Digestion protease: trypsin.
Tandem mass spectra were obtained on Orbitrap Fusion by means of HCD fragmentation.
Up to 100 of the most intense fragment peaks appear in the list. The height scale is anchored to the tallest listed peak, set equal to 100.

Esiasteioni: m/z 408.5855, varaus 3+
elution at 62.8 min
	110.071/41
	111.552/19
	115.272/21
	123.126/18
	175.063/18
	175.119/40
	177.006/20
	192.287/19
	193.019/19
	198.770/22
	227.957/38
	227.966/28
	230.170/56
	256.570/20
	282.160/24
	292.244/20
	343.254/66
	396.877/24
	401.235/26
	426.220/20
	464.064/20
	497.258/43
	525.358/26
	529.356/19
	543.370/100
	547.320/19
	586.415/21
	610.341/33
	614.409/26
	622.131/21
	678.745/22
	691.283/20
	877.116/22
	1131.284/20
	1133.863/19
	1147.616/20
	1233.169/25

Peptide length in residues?
9 residues in total.

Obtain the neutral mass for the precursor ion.
Applying (m/z − 1.00728) × 3 yields 1222.735 Da.

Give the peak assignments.
- 110.071: Imm-H
- 175.119: y(1)+
- 230.170: whole tag
- 343.254: b(1)+
- 426.220: y(3)+
- 497.258: y(4)+
- 525.358: b(3)-H2O+
- 543.370: b(3)+
- 586.415: a(4)+
- 610.341: y(5)+
- 614.409: b(4)+

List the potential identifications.
(+229.16)-LLSAIANHR [99%]

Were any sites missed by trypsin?
Missed sites: 0.

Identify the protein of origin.
BRWD3 (BRWD3, Q9VC96), residues 2001 to 2009.

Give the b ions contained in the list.
b1, b3 and b4.